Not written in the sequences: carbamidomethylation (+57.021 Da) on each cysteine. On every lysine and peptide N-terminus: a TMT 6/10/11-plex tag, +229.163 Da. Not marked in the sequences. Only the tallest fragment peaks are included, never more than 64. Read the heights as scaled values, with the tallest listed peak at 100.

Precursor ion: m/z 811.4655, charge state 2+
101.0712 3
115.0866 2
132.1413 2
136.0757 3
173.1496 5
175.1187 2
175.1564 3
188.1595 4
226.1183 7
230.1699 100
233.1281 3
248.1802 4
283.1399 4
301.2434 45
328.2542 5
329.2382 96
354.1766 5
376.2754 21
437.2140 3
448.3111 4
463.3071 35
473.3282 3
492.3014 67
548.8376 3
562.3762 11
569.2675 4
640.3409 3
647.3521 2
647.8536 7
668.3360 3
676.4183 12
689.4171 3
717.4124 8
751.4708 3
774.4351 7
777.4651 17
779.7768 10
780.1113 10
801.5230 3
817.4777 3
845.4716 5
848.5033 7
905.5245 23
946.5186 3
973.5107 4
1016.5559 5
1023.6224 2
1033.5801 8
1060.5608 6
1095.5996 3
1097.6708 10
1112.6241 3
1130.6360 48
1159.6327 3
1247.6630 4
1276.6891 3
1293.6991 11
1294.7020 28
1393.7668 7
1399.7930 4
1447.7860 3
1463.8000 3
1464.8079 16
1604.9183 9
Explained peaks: immonium Q at 101.0712, immonium Y at 136.0757, int. PQ at 226.1183, cleaved tag at 230.1699, int. PQG at 283.1399, a1 at 301.2434, b1 at 329.2382, int. PQGA at 354.1766, y1 at 376.2754, y2 at 463.3071, b2 at 492.3014, y3 at 562.3762, int. PQGATN at 569.2675, y10^2+ at 647.3521, y4 at 676.4183, a4 at 689.4171, b4 at 717.4124, b5 at 774.4351, y5 at 777.4651, a6 at 817.4777, b6 at 845.4716, y6 at 848.5033, y7 at 905.5245, b7 at 946.5186, y8-NH3 at 1016.5559, y8 at 1033.5801, b8 at 1060.5608, y9-H2O at 1112.6241, y9 at 1130.6360, b9 at 1159.6327, y10 at 1293.6991
Best hit: VYPQGATNVSK - firm
Elemental formula: C67[13C]8H122N16[15N]2O21; Calculated mass: 1620.9241 Da; Bond coverage: 10 of 10; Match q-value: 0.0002; Order taken from the database: none

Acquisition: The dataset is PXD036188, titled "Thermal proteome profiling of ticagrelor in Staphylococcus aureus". Species: Staphylococcus aureus. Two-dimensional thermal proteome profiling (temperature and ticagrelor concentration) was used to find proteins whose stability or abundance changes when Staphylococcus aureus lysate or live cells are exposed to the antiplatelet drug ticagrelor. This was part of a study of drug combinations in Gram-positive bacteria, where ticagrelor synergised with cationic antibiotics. Recorded for this sample: tmt mix: ticagrelor doses and temperatures (2D thermal proteome profiling). Digestion was done with trypsin. Spectra from Q Exactive.